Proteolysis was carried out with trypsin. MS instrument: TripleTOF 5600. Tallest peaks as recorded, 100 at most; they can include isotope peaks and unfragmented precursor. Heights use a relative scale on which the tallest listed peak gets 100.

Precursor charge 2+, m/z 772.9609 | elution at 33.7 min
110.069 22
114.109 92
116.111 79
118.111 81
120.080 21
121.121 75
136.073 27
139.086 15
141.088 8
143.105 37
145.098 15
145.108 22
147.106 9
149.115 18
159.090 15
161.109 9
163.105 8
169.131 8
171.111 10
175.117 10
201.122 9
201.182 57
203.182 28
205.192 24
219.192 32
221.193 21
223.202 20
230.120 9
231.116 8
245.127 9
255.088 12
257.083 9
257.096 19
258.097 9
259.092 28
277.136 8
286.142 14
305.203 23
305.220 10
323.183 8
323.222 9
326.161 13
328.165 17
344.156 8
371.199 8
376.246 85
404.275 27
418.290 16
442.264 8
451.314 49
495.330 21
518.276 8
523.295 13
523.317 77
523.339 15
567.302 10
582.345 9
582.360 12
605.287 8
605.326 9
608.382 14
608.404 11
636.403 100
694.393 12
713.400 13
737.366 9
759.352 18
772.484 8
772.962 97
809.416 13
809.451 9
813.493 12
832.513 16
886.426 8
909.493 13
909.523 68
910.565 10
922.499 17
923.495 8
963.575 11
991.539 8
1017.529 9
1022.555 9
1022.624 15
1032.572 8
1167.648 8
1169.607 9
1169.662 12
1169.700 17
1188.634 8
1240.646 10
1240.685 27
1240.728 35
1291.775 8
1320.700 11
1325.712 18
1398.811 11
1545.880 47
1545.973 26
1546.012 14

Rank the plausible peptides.
(itraq8)-AFLPVMMK(itraq8) (confidence 98%)

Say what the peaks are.
636.40 = b3, 772.96 = p^2, 114.11 = tag reporter, 376.25 = b1, 118.11 = tag reporter, 116.11 = tag reporter, 523.32 = b2, 121.12 = tag reporter, 909.52 = y5, 451.31 = y1, 495.33 = a2, 832.51 = b5, 1022.62 = y6, 713.40 = y3, 582.36 = y2, 1169.66 = y7, 608.40 = a3, 963.58 = b6